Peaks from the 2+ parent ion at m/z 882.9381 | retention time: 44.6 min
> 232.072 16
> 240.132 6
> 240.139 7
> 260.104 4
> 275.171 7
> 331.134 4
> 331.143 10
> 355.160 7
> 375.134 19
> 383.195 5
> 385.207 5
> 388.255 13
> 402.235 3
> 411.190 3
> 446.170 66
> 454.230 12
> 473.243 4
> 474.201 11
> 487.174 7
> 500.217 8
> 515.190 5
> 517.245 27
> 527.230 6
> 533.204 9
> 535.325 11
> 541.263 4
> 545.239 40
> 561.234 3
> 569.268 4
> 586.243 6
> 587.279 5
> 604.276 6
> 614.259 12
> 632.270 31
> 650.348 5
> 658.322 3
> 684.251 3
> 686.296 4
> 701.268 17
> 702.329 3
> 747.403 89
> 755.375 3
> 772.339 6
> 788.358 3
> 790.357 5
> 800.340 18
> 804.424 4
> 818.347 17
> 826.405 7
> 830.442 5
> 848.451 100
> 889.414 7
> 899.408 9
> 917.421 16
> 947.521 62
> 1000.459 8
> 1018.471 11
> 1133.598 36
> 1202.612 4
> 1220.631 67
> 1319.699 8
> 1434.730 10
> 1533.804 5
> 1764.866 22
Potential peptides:
#1 AC[+57.0215]VDVSWVTPDFLAGK (firm, 99%)
Modifications: carbamidomethylation on C2 | Calculated monoisotopic mass: 1763.8553 Da | Precursor mass error: +3.6 ppm | Explained intensity: 83% | Backbone bonds with an ion: 12 of 15 | Stretches of unproven order: A1-C2, A14-K16
Interpreted peaks: 232.072 -> b2; 260.104 -> C[+57.0215]V internal; 275.171 -> y3; 331.143 -> b3; 375.134 -> C[+57.0215]VD internal; 388.255 -> y4; 446.170 -> b4; 473.243 -> PDFL internal; 474.201 -> C[+57.0215]VDV internal; 517.245 -> a5; 527.230 -> b5-18; 535.325 -> y5; 545.239 -> b5; 604.276 -> a6; 614.259 -> b6-18; 632.270 -> b6; 650.348 -> y6; 747.403 -> y7; 790.357 -> a7; 800.340 -> b7-18; 818.347 -> b7; 830.442 -> y8-18; 848.451 -> y8; 899.408 -> b8-18; 917.421 -> b8; 947.521 -> y9; 1000.459 -> b9-18; 1018.471 -> b9; 1133.598 -> y10; 1202.612 -> y11-18; 1220.631 -> y11; 1319.699 -> y12; 1434.730 -> y13; 1533.804 -> y14; 1764.866 -> precursor

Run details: Species of origin: Caulobacter vibrioides NA1000. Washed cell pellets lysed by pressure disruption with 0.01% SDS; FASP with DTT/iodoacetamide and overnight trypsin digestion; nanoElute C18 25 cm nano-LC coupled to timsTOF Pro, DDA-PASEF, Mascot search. The sample: strain: NA1000; material: whole cells. The digestion used trypsin. Measured on timsTOF Pro.